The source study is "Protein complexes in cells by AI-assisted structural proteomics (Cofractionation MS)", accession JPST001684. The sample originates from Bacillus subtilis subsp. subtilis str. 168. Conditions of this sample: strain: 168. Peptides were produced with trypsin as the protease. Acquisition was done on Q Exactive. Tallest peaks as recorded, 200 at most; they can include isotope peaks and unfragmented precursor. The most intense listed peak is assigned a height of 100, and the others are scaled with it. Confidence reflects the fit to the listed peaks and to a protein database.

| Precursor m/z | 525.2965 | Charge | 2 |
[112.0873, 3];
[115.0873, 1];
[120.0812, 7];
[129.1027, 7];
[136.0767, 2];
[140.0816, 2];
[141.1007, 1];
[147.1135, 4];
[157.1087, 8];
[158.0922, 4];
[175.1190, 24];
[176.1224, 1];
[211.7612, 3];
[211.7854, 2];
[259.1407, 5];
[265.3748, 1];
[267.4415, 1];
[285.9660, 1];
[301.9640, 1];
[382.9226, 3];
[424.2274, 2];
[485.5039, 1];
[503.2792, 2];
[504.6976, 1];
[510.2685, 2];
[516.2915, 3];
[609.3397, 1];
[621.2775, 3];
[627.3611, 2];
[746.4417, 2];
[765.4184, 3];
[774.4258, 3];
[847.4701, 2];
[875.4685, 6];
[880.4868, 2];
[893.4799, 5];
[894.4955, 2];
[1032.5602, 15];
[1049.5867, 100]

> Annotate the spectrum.
112.0873 [immonium R-NH3], 120.0812 [immonium F], 157.1087 [y1-H2O], 158.0922 [y1-NH3], 175.1190 [y1], 176.1224 [y1 M+1], 259.1407 [y2-NH3], 424.2274 [b4-NH3], 510.2685 [y4], 516.2915 [precursor-H2O 2+], 609.3397 [y5], 627.3611 [b6], 765.4184 [y7], 774.4258 [b7], 875.4685 [b8], 893.4799 [y8], 1049.5867 [precursor]

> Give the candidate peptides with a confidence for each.
RQGVVSFTR
Confidence in the match: 99%

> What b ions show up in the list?
b6, b7 and b8.

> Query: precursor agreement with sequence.
The mass error is +0.6 ppm, as the calculated m/z is 525.2962.